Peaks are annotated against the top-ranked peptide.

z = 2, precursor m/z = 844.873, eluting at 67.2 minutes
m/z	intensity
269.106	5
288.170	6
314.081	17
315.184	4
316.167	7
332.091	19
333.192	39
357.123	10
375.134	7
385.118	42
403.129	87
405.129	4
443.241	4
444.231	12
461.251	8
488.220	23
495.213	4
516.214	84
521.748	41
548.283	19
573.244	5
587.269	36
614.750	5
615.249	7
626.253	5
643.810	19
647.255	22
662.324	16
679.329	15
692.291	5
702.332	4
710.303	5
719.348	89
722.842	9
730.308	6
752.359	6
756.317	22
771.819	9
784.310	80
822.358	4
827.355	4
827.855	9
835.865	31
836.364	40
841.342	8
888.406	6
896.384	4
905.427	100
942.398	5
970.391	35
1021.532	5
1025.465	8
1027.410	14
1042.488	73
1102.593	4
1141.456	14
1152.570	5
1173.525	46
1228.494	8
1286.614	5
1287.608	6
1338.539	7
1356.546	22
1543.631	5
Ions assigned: 333.192 = y2 | 461.251 = y3 | 548.283 = y4 | 662.324 = y5 | 719.348 = y6 | 905.427 = y7 | 1042.488 = y8 | 521.748 = y8^2 | 1173.525 = y9 | 587.269 = y9^2 | 1286.614 = y10 | 643.810 = y10^2 | 679.329 = y11^2 | 722.842 = y12^2 | 332.091 = b3 | 403.129 = b4 | 516.214 = b5 | 647.255 = b6 | 784.310 = b7 | 970.391 = b8 | 1027.410 = b9 | 1141.456 = b10 | 1228.494 = b11 | 614.750 = b11^2 | 1356.546 = b12 | 771.819 = b13^2 | 315.184 = y2-H2O | 316.167 = y2-NH3 | 443.241 = y3-H2O | 888.406 = y7-NH3 | 1025.465 = y8-NH3 | 314.081 = b3-H2O | 385.118 = b4-H2O | 1338.539 = b12-H2O | 375.134 = a4 | 488.220 = a5 | 756.317 = a7 | 942.398 = a8 | 835.865 = parent-H2O^2 | 836.364 = parent-NH3^2 | 269.106 = MH internal | 495.213 = HWGN internal | 615.249 = b11^2 isotope | 1287.608 = y10 isotope
Leading candidate: C[Pyro-carbamidomethyl]TSAIMHWGNSQWK
Estimated confidence: 75%
Other candidates: none found
Observed mass: 1687.731 Da

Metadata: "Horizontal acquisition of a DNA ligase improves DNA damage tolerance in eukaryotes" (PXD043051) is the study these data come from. The origin of the sample is Adineta vaga. Experimental condition: material: whole animal soluble protein extract. Cleaved with trypsin. The peptides were measured on timsTOF Pro.